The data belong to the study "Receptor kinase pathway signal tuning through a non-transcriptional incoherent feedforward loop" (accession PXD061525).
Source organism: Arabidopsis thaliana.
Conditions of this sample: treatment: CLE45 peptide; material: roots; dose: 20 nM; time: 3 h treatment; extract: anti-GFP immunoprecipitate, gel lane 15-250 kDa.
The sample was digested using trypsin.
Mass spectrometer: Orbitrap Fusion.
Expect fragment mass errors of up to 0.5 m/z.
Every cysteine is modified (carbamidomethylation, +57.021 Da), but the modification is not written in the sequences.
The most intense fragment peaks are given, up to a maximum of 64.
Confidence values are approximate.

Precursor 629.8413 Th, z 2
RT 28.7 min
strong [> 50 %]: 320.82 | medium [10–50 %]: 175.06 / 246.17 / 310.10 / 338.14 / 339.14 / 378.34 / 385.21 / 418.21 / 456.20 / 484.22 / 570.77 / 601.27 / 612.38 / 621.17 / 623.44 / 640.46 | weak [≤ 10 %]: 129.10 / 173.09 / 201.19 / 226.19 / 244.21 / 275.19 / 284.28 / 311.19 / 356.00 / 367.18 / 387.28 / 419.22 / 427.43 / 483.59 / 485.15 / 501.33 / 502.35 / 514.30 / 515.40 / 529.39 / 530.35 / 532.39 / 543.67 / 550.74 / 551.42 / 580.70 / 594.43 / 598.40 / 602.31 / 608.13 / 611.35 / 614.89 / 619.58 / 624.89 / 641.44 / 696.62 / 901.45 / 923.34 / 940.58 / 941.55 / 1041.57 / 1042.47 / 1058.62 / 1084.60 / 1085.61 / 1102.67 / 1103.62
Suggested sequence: VTTSDDPVIRR (secure)
Modified residues: none; Formula: C52H91N17O19; Monoisotopic mass: 1257.6677 Da; Precursor mass error: +0.3 ppm; Intensity explained: 40%; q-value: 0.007; Precursor neutral mass: 1257.668 Da; Order not fixed by the main ion series: T3-D5, P7-R10
Fragment matches: 173.09 a2, 175.06 y1, 201.19 b2, 284.28 b3-H2O, 320.82 y5(2+), 378.34 y6(2+), 580.70 y10(2+), 601.27 b6-H2O, 602.31 b6-H2O iso1, 621.17 parent-H2O(2+), 623.44 y5-NH3, 640.46 y5, 641.44 y5 iso1, 940.58 y8-NH3, 941.55 y8-NH3 iso1, 1041.57 y9-NH3, 1058.62 y9, 1084.60 b10, 1085.61 b10 iso1